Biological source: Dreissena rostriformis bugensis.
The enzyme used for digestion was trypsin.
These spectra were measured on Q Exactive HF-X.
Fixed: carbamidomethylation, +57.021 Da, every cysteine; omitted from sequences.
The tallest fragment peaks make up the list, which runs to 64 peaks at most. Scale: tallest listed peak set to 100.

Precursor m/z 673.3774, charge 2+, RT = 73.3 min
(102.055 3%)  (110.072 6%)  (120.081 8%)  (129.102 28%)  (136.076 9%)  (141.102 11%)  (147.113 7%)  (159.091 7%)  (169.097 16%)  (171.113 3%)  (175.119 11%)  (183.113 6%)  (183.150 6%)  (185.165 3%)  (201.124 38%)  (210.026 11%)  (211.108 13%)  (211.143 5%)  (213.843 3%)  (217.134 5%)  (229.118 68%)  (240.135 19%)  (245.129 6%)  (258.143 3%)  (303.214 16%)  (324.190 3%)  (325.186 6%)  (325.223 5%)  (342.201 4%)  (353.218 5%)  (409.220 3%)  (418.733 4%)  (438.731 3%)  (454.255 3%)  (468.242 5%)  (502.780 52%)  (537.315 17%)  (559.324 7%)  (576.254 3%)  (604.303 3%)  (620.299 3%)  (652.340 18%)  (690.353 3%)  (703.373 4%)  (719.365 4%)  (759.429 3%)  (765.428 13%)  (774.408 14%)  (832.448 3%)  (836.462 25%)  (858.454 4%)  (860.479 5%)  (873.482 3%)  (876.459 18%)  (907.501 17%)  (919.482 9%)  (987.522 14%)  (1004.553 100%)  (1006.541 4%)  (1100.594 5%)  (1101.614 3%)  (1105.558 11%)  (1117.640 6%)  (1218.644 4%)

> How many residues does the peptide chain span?
The peptide has 12 residues.

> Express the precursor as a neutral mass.
The neutral mass is 1344.740 Da, from (m/z − 1.00728) × 2.

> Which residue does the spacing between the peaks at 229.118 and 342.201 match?
A gap of 113.083 fits leucine or isoleucine (L/I), residue mass 113.084.

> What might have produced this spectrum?
EVIPAAIDAYRK
Match confidence: 99%

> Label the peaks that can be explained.
y1: 147.113
y2: 303.214
y4: 537.315
y5: 652.340
y6: 765.428
y7: 836.462
y7++: 418.733
y8: 907.501
y8++: 454.255
y9: 1004.553
y9++: 502.780
y10: 1117.640
y10++: 559.324
b2: 229.118
b3: 342.201
y1-H2O: 129.102
y9-NH3: 987.522
b2-H2O: 211.108
b3-H2O: 324.190
a1: 102.055
a2: 201.124
int. PA-CO: 141.102
int. PA: 169.097
int. IP-CO: 183.150
int. IP: 211.143
int. PAA: 240.135
int. IPAA: 353.218
int. PAAID: 468.242
imm(Y): 136.076

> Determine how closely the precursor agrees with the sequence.
The error is +0.1 ppm, given a calculated m/z of 673.3774.

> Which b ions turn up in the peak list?
b2 and b3.

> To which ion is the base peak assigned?
The signal at m/z 1004.553 is annotated y9: the last 9 residues (PAAIDAYRK), charge 1+.

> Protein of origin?
V-type proton ATPase subunit E (DPMN_054015, A0A9D4HSQ5, Dreissena polymorpha), residues 146 to 157.